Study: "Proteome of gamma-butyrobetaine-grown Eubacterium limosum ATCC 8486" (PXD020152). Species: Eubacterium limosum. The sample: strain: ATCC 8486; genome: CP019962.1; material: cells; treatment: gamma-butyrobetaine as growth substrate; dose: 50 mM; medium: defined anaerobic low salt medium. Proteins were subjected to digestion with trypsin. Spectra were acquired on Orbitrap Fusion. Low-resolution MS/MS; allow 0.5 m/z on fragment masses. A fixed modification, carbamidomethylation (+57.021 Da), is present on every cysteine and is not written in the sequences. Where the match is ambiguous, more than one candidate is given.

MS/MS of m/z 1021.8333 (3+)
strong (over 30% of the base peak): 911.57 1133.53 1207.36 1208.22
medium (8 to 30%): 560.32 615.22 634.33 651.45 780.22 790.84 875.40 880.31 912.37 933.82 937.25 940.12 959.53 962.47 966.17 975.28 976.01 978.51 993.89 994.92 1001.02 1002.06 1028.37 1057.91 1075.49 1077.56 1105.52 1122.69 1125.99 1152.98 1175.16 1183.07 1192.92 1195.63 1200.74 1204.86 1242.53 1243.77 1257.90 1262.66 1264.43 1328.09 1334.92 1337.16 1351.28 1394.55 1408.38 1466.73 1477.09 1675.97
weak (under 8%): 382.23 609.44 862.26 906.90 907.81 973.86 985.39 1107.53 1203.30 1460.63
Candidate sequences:
#1 TFDSTVFGGTTKPGSDFDQLSDVTSVNIK - very strong
Molecular formula: C134H207N33O49; Precursor mass error: +2.0 ppm; Share of listed intensity explained: 39%; Bond coverage: 11 of 28; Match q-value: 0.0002; Measured neutral mass: 3062.478 Da; Order not fixed by the main ion series: T1-F2, D3-V6, G9-T11, P13-Q19, V23-T24, S25-K29
Assignments: [(560.32, "y5"), (875.40, "y8"), (962.47, "y9"), (1075.49, "y10"), (911.57, "y17^2"), (975.28, "y18^2"), (1105.52, "y21^2"), (1133.53, "y22^2"), (1207.36, "y23^2"), (1408.38, "y27^2"), (651.45, "b6"), (1242.53, "b12"), (1152.98, "b22^2"), (985.39, "a10"), (790.84, "y14^2 or b16-H2O^2")]